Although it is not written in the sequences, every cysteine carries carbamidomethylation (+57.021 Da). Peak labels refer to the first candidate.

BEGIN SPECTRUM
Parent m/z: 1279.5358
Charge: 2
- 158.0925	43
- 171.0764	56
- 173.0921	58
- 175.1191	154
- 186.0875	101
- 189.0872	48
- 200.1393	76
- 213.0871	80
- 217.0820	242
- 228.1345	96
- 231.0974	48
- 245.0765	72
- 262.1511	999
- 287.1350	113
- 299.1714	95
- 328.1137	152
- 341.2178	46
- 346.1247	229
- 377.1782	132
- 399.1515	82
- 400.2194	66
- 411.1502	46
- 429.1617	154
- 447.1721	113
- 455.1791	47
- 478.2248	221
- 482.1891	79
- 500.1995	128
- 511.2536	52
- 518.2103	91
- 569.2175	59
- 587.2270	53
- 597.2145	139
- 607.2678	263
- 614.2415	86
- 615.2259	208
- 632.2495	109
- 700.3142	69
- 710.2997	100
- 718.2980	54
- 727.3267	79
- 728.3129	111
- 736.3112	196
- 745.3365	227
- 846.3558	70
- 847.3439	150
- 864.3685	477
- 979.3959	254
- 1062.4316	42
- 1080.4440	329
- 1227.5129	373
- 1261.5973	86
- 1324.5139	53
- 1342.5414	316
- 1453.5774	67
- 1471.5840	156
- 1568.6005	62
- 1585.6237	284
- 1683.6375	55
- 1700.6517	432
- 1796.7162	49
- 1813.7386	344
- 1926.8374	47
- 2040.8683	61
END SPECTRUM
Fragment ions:
158.0925 y1-NH3+
173.0921 internal-TA
175.1191 y1+
186.0875 internal-AN
189.0872 a2+
200.1393 internal-NL-CO
213.0871 internal-ET-H2O
217.0820 b2+
228.1345 internal-NL
231.0974 internal-ET
245.0765 internal-DE
262.1511 y2+
287.1350 internal-TAN
299.1714 internal-ANL
328.1137 b3-H2O+
341.2178 internal-NLL
346.1247 b3+
377.1782 y3+
400.2194 internal-TANL
429.1617 b4-H2O+
447.1721 b4+
478.2248 y4+
500.1995 b5-H2O+
518.2103 b5+
607.2678 y5+
614.2415 b6-H2O+
615.2259 b6-NH3+
632.2495 b6+
718.2980 y6-H2O+
727.3267 b7-H2O+
728.3129 b7-NH3+
736.3112 y6+
745.3365 b7+
846.3558 y7-H2O+
847.3439 y7-NH3+
864.3685 y7+
979.3959 y8+
1062.4316 y9-H2O+
1080.4440 y9+
1227.5129 y10+
1342.5414 y11+
1453.5774 y12-H2O+
1471.5840 y12+
1568.6005 y13-NH3+
1585.6237 y13+
1683.6375 y14-NH3+
1700.6517 y14+
1796.7162 y15-NH3+
1813.7386 y15+
1926.8374 y16+
2040.8683 y17+
Call: TDETANLLDNEDFTDQEETDSR, 99%
PTMs: none
Formula: C102H156N28O49
Calculated mass: 2557.0576 Da
Precursor mass error: -0.2 ppm
Explained intensity: 90%
Bond coverage: 20 of 21
Residues whose order the peaks leave open: T1-D2

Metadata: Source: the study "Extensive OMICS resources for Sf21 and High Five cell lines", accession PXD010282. Species in the dataset: Spodoptera frugiperda and Trichoplusia ni. Experimental condition: strain: Sf21; material: cells; extract: tryptic peptides, high pH reversed-phase prefractionated; method: MaxQuant Andromeda peak list, HCD FTMS. The protease here was trypsin. Where isotope peaks gave a fragment's charge, it was converted to its singly charged m/z.